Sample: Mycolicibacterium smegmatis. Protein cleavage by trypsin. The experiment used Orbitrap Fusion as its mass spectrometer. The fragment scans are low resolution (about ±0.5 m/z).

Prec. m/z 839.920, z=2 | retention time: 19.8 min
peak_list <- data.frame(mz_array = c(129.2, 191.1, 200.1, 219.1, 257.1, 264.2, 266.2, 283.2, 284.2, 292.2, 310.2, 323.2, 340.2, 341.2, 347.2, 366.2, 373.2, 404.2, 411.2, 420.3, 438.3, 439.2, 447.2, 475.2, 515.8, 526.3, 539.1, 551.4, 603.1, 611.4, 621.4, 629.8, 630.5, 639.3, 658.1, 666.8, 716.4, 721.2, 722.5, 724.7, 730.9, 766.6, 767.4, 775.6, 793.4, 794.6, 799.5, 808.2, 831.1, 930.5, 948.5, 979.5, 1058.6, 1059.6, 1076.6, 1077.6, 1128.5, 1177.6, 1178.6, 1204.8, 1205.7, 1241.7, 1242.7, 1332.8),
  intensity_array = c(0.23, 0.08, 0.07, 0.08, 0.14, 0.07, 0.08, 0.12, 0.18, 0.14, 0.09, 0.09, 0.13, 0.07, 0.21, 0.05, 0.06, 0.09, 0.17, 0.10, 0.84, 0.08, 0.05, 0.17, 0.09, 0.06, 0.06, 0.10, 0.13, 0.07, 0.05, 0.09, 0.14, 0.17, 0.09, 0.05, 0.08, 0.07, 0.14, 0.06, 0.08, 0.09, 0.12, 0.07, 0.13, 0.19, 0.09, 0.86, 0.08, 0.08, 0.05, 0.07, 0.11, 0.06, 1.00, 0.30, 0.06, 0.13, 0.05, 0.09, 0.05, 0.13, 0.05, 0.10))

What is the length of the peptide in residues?
The peptide is 17 residues long.

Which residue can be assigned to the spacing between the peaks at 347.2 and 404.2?
The gap comes to 57.0. The residue that fits is glycine (G), residue mass 57.0.

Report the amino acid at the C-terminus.
Lysine, written K.

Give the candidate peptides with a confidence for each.
M[Oxidation]AQGAKPGEGGQLPGHK - 99%

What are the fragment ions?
{"y1-H2O": 129.2, "a2": 191.1, "b2": 219.1, "y2-H2O": 266.2, "y2": 284.2, "y3-H2O": 323.2, "b3": 347.2, "b4": 404.2, "y4-H2O": 420.3, "y4": 438.3, "y4 M+1": 439.2, "a5": 447.2, "b5": 475.2, "y11^2": 539.1, "y5": 551.4, "y12^2": 603.1, "b13^2": 621.4, "y14-H2O^2": 658.1, "y15^2": 730.9, "y16^2": 766.6, "y8": 793.4, "precursor-H2O^2": 831.1, "y10": 979.5, "y11-H2O": 1058.6, "y11": 1076.6, "y11 M+1": 1077.6, "b12": 1128.5, "y12": 1204.8, "y12 M+1": 1205.7, "b13": 1241.7, "b13 M+1": 1242.7, "y14": 1332.8}